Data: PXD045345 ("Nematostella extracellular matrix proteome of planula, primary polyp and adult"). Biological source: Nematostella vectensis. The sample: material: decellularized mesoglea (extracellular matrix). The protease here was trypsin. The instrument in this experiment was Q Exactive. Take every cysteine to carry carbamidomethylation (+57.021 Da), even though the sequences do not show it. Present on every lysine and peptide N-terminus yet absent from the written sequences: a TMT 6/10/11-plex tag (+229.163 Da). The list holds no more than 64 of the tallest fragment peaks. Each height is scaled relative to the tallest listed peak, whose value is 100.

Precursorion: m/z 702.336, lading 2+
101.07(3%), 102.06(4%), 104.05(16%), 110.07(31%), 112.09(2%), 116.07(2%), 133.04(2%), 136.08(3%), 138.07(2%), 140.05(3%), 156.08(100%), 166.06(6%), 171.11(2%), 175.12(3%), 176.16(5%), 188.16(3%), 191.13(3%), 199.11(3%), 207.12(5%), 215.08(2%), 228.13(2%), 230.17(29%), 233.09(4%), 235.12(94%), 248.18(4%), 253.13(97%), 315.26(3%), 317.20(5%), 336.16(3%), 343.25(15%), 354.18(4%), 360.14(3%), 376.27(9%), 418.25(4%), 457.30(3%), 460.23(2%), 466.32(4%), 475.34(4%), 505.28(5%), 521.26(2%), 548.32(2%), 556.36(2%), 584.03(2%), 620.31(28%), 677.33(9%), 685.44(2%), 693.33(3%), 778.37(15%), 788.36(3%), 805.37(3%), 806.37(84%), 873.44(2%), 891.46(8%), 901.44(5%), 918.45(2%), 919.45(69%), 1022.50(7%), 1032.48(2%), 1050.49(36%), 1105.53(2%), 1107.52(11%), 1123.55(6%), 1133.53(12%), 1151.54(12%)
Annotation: 156.08 -> y1+, 253.13 -> y2+, 354.18 -> y3+, 317.20 -> b1+, 418.25 -> b2+, 505.28 -> b3+, 620.31 -> b4+, 677.33 -> b5+, 806.37 -> b6+, 919.45 -> b7+, 1050.49 -> b8+, 1151.54 -> b9+, 138.07 -> y1-H2O+, 235.12 -> y2-H2O+, 336.16 -> y3-H2O+, 788.36 -> b6-H2O+, 901.44 -> b7-H2O+, 1032.48 -> b8-H2O+, 1133.53 -> b9-H2O+, 778.37 -> a6+, 891.46 -> a7+, 1022.50 -> a8+, 1123.55 -> a9+, 693.33 -> prec-H2O++, 171.11 -> int TP-CO, 199.11 -> int TP, 215.08 -> int MT-H2O, 233.09 -> int MT, 102.06 -> immonium E, 104.05 -> immonium M, 110.07 -> immonium H, 230.17 -> tag ion
Possible sequences:
1. STSDGELMTPH (0.99)
Mods: only the fixed ones
Explained intensity: 86%
Observed mass: 1402.657 Da
Order not shown by the fragments: none